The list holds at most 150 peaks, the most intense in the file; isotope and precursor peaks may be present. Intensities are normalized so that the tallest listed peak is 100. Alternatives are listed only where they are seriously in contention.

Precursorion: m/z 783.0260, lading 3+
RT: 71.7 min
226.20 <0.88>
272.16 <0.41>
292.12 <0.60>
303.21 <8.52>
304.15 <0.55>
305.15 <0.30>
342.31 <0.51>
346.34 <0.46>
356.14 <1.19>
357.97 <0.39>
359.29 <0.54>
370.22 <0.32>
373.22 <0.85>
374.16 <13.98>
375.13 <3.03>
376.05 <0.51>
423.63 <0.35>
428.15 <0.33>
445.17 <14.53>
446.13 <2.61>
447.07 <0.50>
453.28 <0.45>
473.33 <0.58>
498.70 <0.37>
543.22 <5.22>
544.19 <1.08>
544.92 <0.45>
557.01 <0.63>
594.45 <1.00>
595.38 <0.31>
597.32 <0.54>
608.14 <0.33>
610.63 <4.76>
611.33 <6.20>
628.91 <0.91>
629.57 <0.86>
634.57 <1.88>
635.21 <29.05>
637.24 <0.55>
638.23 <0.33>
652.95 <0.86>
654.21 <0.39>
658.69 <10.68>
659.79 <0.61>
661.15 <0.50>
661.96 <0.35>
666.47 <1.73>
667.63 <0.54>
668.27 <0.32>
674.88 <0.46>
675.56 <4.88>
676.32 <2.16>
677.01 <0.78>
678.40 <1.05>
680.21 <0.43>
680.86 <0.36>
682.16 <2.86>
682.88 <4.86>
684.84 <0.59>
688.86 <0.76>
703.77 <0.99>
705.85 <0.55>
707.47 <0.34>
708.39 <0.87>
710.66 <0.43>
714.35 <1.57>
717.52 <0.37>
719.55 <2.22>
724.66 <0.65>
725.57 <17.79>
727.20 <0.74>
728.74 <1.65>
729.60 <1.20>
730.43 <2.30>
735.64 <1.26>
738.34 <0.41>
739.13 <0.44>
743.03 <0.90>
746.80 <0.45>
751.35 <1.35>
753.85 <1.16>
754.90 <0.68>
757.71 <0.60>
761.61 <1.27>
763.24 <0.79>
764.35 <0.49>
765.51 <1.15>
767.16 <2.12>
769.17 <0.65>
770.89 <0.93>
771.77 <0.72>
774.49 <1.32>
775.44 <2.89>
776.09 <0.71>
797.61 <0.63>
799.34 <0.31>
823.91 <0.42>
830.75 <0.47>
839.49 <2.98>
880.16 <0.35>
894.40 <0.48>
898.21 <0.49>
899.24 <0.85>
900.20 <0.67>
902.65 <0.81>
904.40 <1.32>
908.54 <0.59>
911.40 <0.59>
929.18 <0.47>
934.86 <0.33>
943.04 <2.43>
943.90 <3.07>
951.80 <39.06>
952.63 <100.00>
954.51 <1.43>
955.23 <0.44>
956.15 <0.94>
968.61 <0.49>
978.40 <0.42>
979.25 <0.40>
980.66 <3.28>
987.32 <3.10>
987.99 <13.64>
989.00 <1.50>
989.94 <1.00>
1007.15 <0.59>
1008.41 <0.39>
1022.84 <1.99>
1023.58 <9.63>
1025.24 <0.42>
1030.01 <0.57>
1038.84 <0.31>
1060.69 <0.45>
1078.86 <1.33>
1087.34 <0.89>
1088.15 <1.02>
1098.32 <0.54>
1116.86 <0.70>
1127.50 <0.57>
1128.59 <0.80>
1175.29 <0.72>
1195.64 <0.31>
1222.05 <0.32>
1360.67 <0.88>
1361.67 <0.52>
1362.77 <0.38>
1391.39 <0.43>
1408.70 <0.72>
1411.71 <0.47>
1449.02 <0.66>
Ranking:
  (+42.01)-MEAAPQQTVEPQEHADPSPSR (prob. 99%)
Mods: acetylation on the N-terminus; Elemental formula: C97H151N29O37S; Theoretical neutral mass: 2346.0546 Da; Mass error: +0.7 ppm; Cleavages seen: 8 of 20; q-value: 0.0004; Protein match: Heterogeneous nuclear ribonucleoprotein L (PAPYR_4141, A0ABQ8UKL2); Residues: 1-21; Species: Paratrimastix pyriformis; Observed mass: 2346.056 Da
Assigned peaks: y5 543.22, y11 2+ 610.63, y12 2+ 675.56, y14 2+ 775.44, y15 2+ 839.49, y17 3+ 635.21, y18 2+ 987.32, y18 3+ 658.69, b2 303.21, b3 374.16, b4 445.17, b17 2+ or y17 2+ 951.80, b3 13C 375.13, y5 13C 544.19

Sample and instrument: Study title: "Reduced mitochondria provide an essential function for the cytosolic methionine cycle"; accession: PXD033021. In terms of species, the sample is from Paratrimastix pyriformis. Recorded for this sample: material: cells; tmt channels: differential centrifugation subcellular fractions (LOPIT). Digest: trypsin. Measured on Orbitrap Fusion (CID). Fragment masses are of low resolution, good to about 0.5 m/z.